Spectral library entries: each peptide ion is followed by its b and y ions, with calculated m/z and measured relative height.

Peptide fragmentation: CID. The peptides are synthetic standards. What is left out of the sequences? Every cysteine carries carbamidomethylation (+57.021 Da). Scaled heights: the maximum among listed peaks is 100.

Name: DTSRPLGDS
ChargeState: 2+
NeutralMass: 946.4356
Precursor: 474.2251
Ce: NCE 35
m_z: [421.70, 731.37, 460.22, 488.24, 670.35, 217.08, 842.40, 727.37, 644.34, 278.10, 221.08, 416.71, 364.19, 366.19, 391.18, 557.27, 304.11, 335.68, 279.14, 832.42, 322.67]
y: [100.0, 73.4, 67.3, 59.2, 38.4, 33.3, 25.9, 16.4, 15.1, 8.4, 8.3, 6.4, 4.8, 4.1, 2.8, 2.4, 2.3, 1.9, 1.5, 0.6, 0.3]
annotation: ["b8++", "y7", "b4", "y5", "b6", "b2", "b8", "b7", "y6", "y3", "y2", "y8++", "b7++", "y7++", "y4", "b5", "b3", "b6++", "b5++", "y8", "y6++"]

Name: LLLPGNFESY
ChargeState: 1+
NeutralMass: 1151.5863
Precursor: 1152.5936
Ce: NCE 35
m_z: [813.34, 926.43, 545.22, 884.49, 971.52, 755.45, 608.38, 659.27, 398.16, 716.29, 494.33, 1039.51, 437.31, 340.26]
y: [100.0, 43.9, 9.8, 7.7, 7.5, 4.4, 1.4, 0.5, 0.4, 0.3, 0.3, 0.3, 0.2, 0.1]
annotation: ["y7", "y8", "y4", "b8", "b9", "b7", "b6", "y5", "y3", "y6", "b5", "y9", "b4", "b3"]

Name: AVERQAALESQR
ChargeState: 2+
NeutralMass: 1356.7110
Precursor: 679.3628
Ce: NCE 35
m_z: [968.52, 529.79, 390.21, 703.37, 902.47, 839.47, 774.41, 1183.61, 456.26, 632.34, 519.25, 655.35, 726.39, 584.32, 594.31, 1055.55, 643.84, 303.18, 420.24, 592.31, 300.16, 363.70, 328.18, 352.19]
y: [100.0, 90.6, 64.3, 37.2, 36.5, 36.0, 35.1, 21.6, 20.9, 20.7, 20.4, 18.4, 16.9, 13.7, 7.9, 7.5, 3.5, 3.0, 2.4, 1.9, 1.9, 1.0, 0.8, 0.5]
annotation: ["b9", "y9++", "y3", "y6", "y8", "b8", "y7", "b11", "b4", "y5", "y4", "b6", "b7", "b5", "y10++", "b10", "y11++", "y2", "b8++", "b11++", "b3", "b7++", "b6++", "y6++"]

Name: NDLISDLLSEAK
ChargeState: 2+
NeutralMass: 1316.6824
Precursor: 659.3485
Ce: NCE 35
m_z: [862.45, 343.16, 975.54, 456.25, 434.22, 884.47, 1088.62, 775.42, 547.31, 230.08, 971.50, 347.19, 771.39, 543.28, 544.81, 1171.58, 218.15, 1100.55, 602.33, 488.27, 388.21, 1203.65]
y: [100.0, 55.0, 45.3, 33.6, 26.7, 15.5, 11.3, 10.2, 8.8, 8.1, 5.1, 4.7, 4.6, 4.1, 4.0, 3.9, 3.7, 3.0, 1.4, 0.8, 0.6, 0.4]
annotation: ["y8", "b3", "y9", "b4", "y4", "b8", "y10", "y7", "y5", "b2", "b9", "y3", "b7", "b5", "y10++", "b11", "y2", "b10", "y11++", "y9++", "y7++", "y11"]